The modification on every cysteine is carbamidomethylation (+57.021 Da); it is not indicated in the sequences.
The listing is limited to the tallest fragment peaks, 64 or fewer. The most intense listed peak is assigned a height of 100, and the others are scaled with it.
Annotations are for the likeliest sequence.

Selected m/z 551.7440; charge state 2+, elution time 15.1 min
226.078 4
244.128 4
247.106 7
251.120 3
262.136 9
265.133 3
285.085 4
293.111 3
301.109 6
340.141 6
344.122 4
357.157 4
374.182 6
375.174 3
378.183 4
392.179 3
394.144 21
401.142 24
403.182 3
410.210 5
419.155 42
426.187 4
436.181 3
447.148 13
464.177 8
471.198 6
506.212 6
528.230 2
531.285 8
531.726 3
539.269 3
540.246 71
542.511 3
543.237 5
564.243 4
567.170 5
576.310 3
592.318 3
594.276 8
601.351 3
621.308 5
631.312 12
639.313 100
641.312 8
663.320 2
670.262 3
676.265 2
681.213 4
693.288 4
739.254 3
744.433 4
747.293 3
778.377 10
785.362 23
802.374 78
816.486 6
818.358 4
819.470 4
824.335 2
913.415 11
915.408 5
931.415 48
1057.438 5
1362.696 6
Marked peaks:
y(2) 262.136
y(4) 540.246
y(5) 639.313
y(6) 802.374
y(7) 931.415
b(3) 301.109
b(4) 464.177
y(2)-H2O 244.128
y(3)-H2O 375.174
y(5)-H2O 621.308
y(6)-NH3 785.362
y(7)-H2O 913.415
b(4)-NH3 447.148
b(6)-NH3 693.288
b(7)-NH3 824.335
a(4) 436.181
parent-NH3++ 543.237
int EY 293.111
int VFM 378.183
int EYV 392.179
Potential peptides:
1. GNEYVFMDK (very high, 99%)
Elemental formula: C49H71N11O16S | Calculated mass: 1101.4801 Da | Share of listed intensity explained: 59% | Bonds covered: 5 of 8 | Stretches of unproven order: G1-N2, F6-M7, D8-K9

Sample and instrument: Proteolysis: trypsin. The instrument in this experiment was timsTOF Pro.